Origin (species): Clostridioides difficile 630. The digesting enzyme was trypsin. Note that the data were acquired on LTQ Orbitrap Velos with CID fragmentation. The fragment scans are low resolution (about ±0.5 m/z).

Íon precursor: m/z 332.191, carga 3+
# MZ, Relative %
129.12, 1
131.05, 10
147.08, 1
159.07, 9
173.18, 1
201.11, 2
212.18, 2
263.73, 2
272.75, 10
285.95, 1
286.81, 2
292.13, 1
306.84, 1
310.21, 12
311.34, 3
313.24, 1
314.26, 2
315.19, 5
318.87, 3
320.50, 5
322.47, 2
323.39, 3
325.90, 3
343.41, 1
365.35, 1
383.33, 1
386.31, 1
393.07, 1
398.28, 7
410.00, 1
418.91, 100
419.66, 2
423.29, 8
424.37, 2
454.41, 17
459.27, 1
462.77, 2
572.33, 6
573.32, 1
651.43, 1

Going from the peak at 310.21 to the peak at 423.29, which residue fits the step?
gap=113.08; residue=leucine or isoleucine (L/I); residue mass=113.08

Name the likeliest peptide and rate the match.
SAGKDIIYK [0.99]

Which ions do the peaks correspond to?
131.05 -> a2, 159.07 -> b2, 212.18 -> y3++, 310.21 -> y2, 418.91 -> y7++, 423.29 -> y3, 424.37 -> y3 iso1, 454.41 -> y8++, 572.33 -> b6, 573.32 -> b6 iso1

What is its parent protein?
Transglutaminase-like domain-containing protein (CD630_30430, Q184N0), residues 169 to 177.

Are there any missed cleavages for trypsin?
1, located after K4.

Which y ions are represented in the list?
y2, y3, y7 and y8.